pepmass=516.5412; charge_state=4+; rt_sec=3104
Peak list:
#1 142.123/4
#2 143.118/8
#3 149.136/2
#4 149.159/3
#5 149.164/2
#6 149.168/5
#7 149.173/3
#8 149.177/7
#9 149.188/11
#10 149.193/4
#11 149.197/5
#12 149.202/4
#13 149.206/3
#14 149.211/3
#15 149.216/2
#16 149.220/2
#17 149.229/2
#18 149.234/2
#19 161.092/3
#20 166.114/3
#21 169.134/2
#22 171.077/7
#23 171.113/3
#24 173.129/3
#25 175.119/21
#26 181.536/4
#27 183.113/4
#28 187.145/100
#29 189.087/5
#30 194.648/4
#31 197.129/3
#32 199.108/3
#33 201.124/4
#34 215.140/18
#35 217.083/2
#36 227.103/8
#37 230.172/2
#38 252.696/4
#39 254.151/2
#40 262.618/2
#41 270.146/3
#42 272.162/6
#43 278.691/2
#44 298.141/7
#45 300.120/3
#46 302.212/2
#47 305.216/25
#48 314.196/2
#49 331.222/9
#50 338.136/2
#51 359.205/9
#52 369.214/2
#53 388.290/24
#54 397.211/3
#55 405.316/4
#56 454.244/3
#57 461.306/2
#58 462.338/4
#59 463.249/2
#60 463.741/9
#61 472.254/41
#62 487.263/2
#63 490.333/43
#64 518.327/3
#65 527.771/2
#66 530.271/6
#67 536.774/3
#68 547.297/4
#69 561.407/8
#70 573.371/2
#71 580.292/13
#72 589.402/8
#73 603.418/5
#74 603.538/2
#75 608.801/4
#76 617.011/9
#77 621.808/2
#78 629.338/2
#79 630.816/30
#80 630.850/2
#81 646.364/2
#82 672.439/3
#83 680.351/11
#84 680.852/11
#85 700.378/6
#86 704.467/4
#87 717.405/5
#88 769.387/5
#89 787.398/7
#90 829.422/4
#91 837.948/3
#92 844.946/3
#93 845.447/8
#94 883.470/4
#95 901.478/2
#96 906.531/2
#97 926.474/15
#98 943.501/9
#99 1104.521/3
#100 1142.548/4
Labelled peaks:
  175.119 y1
  331.222 y2
  166.114 y2 2+
  547.297 y4
  646.364 y5
  717.405 y6
  359.205 y6 2+
  943.501 y8
  472.254 y8 2+
  536.774 y9 2+
  580.292 y10 2+
  630.816 y11 2+
  680.351 y12 2+
  617.011 y14 3+
  215.140 b2
  272.162 b3
  704.467 b4
  314.196 y2-NH3
  530.271 y4-NH3
  629.338 y5-NH3
  700.378 y6-NH3
  829.422 y7-NH3
  926.474 y8-NH3
  463.249 y8-H2O 2+
  463.741 y8-NH3 2+
  527.771 y9-H2O 2+
  1142.548 y10-NH3
  621.808 y11-H2O 2+
  197.129 b2-H2O
  254.151 b3-H2O
  187.145 a2
  143.118 internal LG-CO
  161.092 internal TS-CO
  171.077 internal TS-H2O
  171.113 internal LG
  173.129 internal VT-CO
  183.113 internal VT-H2O
  189.087 internal TS
  199.108 internal EP-CO
  201.124 internal VT
  217.083 internal SE
  227.103 internal EP
  298.141 internal PEA
  397.211 internal PEAV
  462.338 internal GK[+304.2071]-CO
  490.333 internal GK[+304.2071]
  589.402 internal GK[+304.2071]V
  603.418 internal LGK[+304.2071]
  305.216 whole tag
  680.852 y12 2+ 13C
Peptide candidates:
#1 TLGK[+304.2071]VTSEPEAVSERR [0.99]
Elemental formula: C81[13C]7H152N24[15N]2O30 | Calculated mass: 2062.1343 Da | Error: +0.7 ppm | Bond coverage: 12 of 15 | Species: Mus musculus | Neutral mass: 2062.136 Da

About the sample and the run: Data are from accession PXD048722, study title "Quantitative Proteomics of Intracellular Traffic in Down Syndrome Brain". Species of origin: Mus musculus. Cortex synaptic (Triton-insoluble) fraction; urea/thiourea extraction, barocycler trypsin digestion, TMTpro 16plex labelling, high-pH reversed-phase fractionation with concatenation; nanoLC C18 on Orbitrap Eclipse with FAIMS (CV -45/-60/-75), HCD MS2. The sample: strain: Ts65Dn x B6C3F1 offspring; material: cerebral cortex synaptic fraction; extract: Triton-insoluble synaptic fraction. Proteins were proteolysed with trypsin.